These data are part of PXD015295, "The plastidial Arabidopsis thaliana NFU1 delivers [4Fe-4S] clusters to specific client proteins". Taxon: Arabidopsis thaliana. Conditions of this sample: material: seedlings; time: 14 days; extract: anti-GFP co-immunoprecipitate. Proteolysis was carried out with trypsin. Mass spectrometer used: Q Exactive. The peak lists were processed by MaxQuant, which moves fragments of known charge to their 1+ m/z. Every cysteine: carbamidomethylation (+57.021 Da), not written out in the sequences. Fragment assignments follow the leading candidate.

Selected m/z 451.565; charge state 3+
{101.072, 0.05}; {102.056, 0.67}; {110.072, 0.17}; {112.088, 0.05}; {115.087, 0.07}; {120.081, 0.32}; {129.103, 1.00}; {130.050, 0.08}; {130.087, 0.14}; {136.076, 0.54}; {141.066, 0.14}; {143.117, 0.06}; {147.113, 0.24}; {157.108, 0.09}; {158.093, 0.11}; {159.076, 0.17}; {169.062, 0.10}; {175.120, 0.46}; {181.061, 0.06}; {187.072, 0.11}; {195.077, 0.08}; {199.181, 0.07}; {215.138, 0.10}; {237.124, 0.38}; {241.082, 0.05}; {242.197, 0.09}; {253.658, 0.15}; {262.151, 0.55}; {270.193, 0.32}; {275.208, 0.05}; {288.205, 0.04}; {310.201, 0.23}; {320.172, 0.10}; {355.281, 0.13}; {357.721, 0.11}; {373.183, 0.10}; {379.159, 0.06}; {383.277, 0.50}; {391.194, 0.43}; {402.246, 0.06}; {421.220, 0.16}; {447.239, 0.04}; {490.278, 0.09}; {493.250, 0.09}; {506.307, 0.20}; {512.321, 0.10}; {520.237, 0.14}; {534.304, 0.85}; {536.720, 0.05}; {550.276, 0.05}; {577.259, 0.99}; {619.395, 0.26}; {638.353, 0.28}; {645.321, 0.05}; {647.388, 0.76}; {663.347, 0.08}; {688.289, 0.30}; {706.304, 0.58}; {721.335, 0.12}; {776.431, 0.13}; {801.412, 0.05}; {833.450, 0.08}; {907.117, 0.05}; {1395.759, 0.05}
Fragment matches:
102.06 immonium E
112.09 immonium R-NH3
136.08 immonium Y
157.11 y1-H2O
158.09 y1-NH3
159.08 internal EG-CO
169.06 internal EG-H2O
175.12 y1
187.07 internal EG
215.14 internal TL
262.15 y2
320.17 b2
373.18 y3-H2O
391.19 y3
421.22 b3
506.31 a4
520.24 y4
534.30 b4
577.26 y5
619.40 a5
647.39 b5
688.29 y6-H2O
706.30 y6
776.43 b6
833.45 b7
Proposed sequence: YRTLLEGEESR
Estimated confidence: confident, 99%
Intensity explained: 58% | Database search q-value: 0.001 | Protein: Keratin, type II cytoskeletal 1 (KRT1, P04264) | Neutral mass: 1351.673 Da | Stretches of unproven order: Y1-R2